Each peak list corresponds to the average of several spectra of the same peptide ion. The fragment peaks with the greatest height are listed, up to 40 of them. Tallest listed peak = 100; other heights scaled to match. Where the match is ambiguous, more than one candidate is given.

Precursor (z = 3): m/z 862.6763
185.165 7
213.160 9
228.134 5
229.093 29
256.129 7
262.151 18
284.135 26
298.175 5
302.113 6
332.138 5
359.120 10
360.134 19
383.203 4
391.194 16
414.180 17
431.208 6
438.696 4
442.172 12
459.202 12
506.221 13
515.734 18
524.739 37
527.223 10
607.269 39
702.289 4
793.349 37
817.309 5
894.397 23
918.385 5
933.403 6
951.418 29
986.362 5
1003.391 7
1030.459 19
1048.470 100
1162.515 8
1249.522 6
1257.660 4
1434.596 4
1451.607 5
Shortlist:
1. GGNMVDQDWMDSSN[Deamidated]PGTWTDESR | near certain, 99%
Modified residues: deamidation on N14; Formula: C105H152N30O43S2; Calculated monoisotopic mass: 2585.0071 Da; Intensity explained: 81%; Backbone bonds with an ion: 14 of 22; Species: Escherichia coli; Order not shown by the fragments: G1-N3, D6-Q7, M10-N14, S22-R23
Fragment annotation: b3 = 229.093; internal-PGT = 256.129; y2 = 262.151; internal-DW = 302.113; a4 = 332.138; internal-DQD = 359.120; b4 = 360.134; y3 = 391.194; a5 = 431.208; y7-H2O++ = 438.696; b5-NH3 = 442.172; b5 = 459.202; y4 = 506.221; y9-H2O++ = 515.734; y9++ = 524.739; y5 = 607.269; b7 = 702.289; y6 = 793.349; b8 = 817.309; y7 = 894.397; y8-H2O = 933.403; y8 = 951.418; b9-NH3 = 986.362; b9 = 1003.391; y9-H2O = 1030.459; y9 = 1048.470

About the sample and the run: Origin (species): Escherichia coli. The technique used to fragment the peptides was HCD.